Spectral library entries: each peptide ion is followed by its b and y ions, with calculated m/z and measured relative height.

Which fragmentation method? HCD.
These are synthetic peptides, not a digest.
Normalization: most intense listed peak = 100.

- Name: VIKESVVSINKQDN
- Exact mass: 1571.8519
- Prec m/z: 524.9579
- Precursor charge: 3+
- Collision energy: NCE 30
No.,mz,RelativeIntensity,ion
1,133.061,36,y1
2,213.160,15,b2
3,248.088,8,y2
4,328.703,5,b6 2+
5,366.188,9,y6 2+
6,376.146,14,y3
7,378.237,3,b7 2+
8,409.704,4,y7 2+
9,421.753,7,b8 2+
10,459.238,3,y8 2+
11,470.297,7,b4
12,504.241,23,y4
13,557.329,12,b5
14,618.284,100,y5
15,656.398,76,b6
16,680.857,11,y12 2+
17,720.906,10,b13 2+
18,731.368,26,y6
19,755.466,15,b7
20,818.400,79,y7
21,842.498,19,b8
22,917.469,9,y8
23,1103.569,2,y10
$$$$

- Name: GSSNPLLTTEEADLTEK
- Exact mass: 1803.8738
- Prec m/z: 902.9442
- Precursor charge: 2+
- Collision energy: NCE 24
No.,mz,RelativeIntensity,ion
1,145.061,3,b2
2,147.113,2,y1
3,276.155,2,y2
4,346.136,8,b4
5,377.203,9,y3
6,443.188,3,b5
7,490.287,5,y4
8,556.273,12,b6
9,605.314,5,y5
10,669.357,27,b7
11,676.351,6,y6
12,730.380,65,y13 2+
13,770.404,10,b8
14,787.401,11,y14 2+
15,805.394,11,y7
16,830.917,2,y15 2+
17,871.452,2,b9
18,934.436,14,y8
19,1000.495,1,b10
20,1035.484,43,y9
21,1129.537,1,b11
22,1136.532,100,y10
23,1200.574,1,b12
24,1249.616,42,y11
25,1315.601,2,b13
26,1362.700,10,y12
27,1459.753,49,y13
28,1573.796,1,y14
$$$$

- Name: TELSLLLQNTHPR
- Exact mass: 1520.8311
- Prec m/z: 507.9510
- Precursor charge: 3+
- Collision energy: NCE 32
No.,mz,RelativeIntensity,ion
1,175.119,7,y1
2,231.098,100,b2
3,272.172,56,y2
4,312.664,1,y5 2+
5,344.182,7,b3
6,376.694,7,y6 2+
7,409.231,16,y3
8,431.214,3,b4
9,433.236,27,y7 2+
10,489.778,28,y8 2+
11,510.278,17,y4
12,544.298,2,b5
13,546.320,16,y9 2+
14,589.836,28,y10 2+
15,624.321,45,y5
16,646.378,20,y11 2+
17,657.382,21,b6
18,752.380,65,y6
19,865.464,56,y7
20,978.548,20,y8
21,1091.632,4,y9
22,1178.664,2,y10
$$$$

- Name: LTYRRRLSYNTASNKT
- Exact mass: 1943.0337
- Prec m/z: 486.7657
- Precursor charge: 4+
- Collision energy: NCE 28
No.,mz,RelativeIntensity,ion
1,120.066,29,y1
2,248.160,8,y2
3,441.914,29,b10 3+
4,449.235,29,y4
5,475.597,75,b11 3+
6,499.276,79,b12 3+
7,520.273,12,y5
8,522.953,4,y13 3+
9,528.286,67,b13 3+
10,534.303,12,b4
11,566.301,100,b14 3+
12,608.999,67,b15 3+
13,662.368,12,b10 2+
14,712.891,4,b11 2+
15,748.410,12,b12 2+
16,783.927,8,y13 2+
17,848.948,8,b14 2+
$$$$